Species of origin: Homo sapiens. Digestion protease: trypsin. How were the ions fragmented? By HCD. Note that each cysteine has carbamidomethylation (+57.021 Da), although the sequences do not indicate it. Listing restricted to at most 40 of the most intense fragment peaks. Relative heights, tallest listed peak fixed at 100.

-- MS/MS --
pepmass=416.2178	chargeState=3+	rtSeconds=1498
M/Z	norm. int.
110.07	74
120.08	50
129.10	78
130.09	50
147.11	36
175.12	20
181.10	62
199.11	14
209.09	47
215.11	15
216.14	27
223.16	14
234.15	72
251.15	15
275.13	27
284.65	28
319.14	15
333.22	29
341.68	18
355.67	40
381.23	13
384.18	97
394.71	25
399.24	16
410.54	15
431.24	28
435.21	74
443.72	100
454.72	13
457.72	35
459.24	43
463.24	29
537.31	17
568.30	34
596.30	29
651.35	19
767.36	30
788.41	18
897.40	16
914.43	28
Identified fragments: b7²⁺ = 384.18, y1-H2O = 129.10, H immonium = 110.07, y2 = 234.15, a2 = 181.10, F immonium = 120.08, y1-NH3 = 130.09, b2 = 209.09, b4 = 459.24, b6²⁺ = 355.67, y1 = 147.11, b8²⁺ = 457.72, y10²⁺ = 568.30, b7 = 767.36, b5 = 596.30, y3 = 333.22, y8²⁺ = 463.24, a4 = 431.24, b8 = 914.43, HH internal = 275.13, y2-H2O = 216.14, y7²⁺ = 394.71, y6 = 651.35, y7 = 788.41, y5 = 537.31, b8-NH3 = 897.40, precursor-NH3³⁺ = 410.54, NGF internal = 319.14, IH internal = 251.15, IH-CO internal = 223.16, y8-NH3²⁺ = 454.72
Candidate peptides:
1. (-17.03)-QPIHHNGFVSK: high
Modifications: cyclisation to pyroglutamate on the N-terminus
Theoretical neutral mass: 1245.6255 Da
Error: +4.9 ppm
Matched intensity: 79%
Bond coverage: 10 of 10
Source protein: DmX-like protein 2 (DMXL2, Q8TDJ6)
Position in protein: 1088-1098
Protein's organism: Homo sapiens
Measured neutral mass: 1245.632 Da
Stretches of unproven order: none